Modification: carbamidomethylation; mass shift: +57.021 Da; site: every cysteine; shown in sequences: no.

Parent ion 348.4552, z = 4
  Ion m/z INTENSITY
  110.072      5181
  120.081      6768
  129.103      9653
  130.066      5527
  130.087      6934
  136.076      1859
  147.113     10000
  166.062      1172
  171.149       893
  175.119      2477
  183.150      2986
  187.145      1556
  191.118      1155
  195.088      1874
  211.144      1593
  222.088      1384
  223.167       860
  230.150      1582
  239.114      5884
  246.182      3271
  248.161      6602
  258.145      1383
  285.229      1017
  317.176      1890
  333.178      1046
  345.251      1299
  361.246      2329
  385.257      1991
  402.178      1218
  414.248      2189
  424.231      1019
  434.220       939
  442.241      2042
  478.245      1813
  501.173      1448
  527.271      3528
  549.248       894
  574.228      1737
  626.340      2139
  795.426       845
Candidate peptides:
1. RPSTIPLVHQSR, fairly confident, 90%
Backbone bonds with an ion: 4 of 11; Neutral mass: 1389.792 Da; Order not shown by the fragments: R1-T4, I5-L7, H9-S11
Annotated peaks:
m/z 110.072: Imm-H
m/z 527.271: y(4)
m/z 175.119: y(1)
m/z 414.248: a(4)
m/z 626.340: y(5)
m/z 442.241: b(4)
m/z 424.231: b(4)-H2O

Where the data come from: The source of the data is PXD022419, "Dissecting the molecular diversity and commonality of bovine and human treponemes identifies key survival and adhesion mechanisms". Conditions of this sample: material: cell pellet. Protease: trypsin. Instrument used: Q Exactive.